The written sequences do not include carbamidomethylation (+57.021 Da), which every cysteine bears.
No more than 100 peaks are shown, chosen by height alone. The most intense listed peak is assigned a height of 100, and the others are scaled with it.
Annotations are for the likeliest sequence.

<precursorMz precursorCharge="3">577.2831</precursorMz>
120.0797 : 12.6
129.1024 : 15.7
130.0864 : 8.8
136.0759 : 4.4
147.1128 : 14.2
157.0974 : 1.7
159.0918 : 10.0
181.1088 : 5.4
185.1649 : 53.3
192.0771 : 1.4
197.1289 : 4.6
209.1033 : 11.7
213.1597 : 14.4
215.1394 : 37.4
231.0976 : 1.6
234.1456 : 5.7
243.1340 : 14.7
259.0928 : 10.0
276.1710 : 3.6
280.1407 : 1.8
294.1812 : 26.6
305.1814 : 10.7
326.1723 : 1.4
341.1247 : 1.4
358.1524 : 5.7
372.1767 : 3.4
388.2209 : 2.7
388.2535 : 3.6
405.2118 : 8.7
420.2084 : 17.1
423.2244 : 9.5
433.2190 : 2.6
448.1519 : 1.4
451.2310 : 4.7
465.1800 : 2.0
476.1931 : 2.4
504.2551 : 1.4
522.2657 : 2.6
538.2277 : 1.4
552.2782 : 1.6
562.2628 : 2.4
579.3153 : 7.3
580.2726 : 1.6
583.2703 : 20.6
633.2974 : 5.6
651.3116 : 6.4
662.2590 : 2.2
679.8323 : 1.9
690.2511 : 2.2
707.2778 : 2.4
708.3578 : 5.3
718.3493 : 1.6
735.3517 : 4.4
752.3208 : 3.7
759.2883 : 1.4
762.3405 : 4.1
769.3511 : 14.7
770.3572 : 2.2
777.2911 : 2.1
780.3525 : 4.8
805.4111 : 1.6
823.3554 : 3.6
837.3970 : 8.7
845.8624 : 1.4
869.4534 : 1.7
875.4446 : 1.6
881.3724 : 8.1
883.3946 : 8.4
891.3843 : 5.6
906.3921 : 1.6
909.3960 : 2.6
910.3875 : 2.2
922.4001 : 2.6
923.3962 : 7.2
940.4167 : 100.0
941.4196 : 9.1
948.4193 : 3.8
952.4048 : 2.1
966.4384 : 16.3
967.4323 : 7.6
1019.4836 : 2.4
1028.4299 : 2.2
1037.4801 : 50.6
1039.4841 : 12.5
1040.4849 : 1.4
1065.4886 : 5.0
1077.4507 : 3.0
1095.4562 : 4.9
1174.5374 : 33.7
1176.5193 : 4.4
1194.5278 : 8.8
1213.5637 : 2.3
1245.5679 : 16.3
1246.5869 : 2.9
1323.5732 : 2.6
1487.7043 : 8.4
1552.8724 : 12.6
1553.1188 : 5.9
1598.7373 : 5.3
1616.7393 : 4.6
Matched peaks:
y(1) +K	147.1128
y(2) +F	294.1812
y(3) +E	423.2244
y(5) +GV	579.3153
y(6) +E	708.3578
y(7) +E	837.3970
y(8) +E	966.4384
y(9) +A	1037.4801
y(10) +H	1174.5374
y(11) +A	1245.5679
y(12)²⁺ +I	679.8323
y(13) +E	1487.7043
y(14) +E	1616.7393
b(2) +LE	243.1340
b(3) +E	372.1767
y(1)-H2O	129.1024
y(1)-NH3	130.0864
y(2)-H2O	276.1710
y(3)-H2O	405.2118
y(13)-H2O²⁺	735.3517
y(14)-H2O	1598.7373
a(2)	215.1394
int AHA	280.1407
int EIAH	451.2310
F immonium	120.0797
Interpretation: LEEIAHAEEEGVEFK (very strong, 99%)
Modifications: none
Elemental formula: C76H116N18O28
Calculated monoisotopic mass: 1728.8206 Da
Error: +3.9 ppm
Intensity explained: 39%
Backbone bonds with an ion: 13 of 14
Source protein: NADPH-dependent glutamate synthase (sudA, A0A0B7GTF1)
Position in protein: 360-374
Measured neutral mass: 1728.827 Da
Order taken from the database: G11-V12
Apparently also in the isolation window: IVGNWYDASK, charge 2, m/z 576.79; its peaks: b(2) 213.1597, y(2) 234.1456, y(3) 305.1814, y(4) 420.2084, y(5) 583.2703, y(6) 769.3511, y(7) 883.3946, y(8) 940.4167, y(9) 1039.4841

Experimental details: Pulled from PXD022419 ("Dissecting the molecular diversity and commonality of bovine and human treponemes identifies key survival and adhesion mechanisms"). The proteins underwent trypsin digestion. Which instrument? Q Exactive.